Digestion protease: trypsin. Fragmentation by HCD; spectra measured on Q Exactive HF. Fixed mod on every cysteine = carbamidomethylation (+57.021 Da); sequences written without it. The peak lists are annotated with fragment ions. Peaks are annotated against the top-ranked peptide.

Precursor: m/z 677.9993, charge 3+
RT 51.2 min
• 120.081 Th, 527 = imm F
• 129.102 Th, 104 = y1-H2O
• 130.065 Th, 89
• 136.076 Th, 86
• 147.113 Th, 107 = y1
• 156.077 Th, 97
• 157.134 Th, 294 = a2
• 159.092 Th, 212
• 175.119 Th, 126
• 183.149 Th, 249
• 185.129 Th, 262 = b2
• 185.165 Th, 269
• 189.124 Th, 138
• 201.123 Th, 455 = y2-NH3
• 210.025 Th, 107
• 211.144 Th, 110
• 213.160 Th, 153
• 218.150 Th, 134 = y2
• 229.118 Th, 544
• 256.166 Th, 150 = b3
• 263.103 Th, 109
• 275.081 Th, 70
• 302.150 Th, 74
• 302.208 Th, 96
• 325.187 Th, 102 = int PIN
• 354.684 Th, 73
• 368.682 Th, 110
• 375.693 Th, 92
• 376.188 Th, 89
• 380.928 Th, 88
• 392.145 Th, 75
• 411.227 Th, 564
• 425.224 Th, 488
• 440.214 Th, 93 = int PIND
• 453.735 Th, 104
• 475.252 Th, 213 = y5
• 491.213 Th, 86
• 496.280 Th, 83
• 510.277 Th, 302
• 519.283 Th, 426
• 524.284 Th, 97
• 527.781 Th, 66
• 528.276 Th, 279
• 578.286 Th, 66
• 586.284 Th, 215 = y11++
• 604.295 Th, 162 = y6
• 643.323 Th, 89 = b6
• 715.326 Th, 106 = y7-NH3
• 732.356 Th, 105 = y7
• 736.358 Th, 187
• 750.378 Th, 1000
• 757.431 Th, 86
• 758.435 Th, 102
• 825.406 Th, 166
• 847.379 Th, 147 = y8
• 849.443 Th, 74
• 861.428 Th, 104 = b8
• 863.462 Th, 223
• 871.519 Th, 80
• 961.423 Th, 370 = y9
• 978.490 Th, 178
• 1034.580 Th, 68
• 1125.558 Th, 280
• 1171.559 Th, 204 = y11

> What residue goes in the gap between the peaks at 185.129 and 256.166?
Spacing 71.037 -> alanine (A), residue mass 71.037.

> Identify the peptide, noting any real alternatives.
ALALNCFAPINDQEGAEAK - 99%
Apparently also in the isolation window: VEFDLPEYSVR/2 at m/z 677.34, with y1 175.119, b2 229.118, b3 376.188, b4 491.213, y4 524.284, y6 750.378, y7 863.462, y8 978.490, y9 1125.558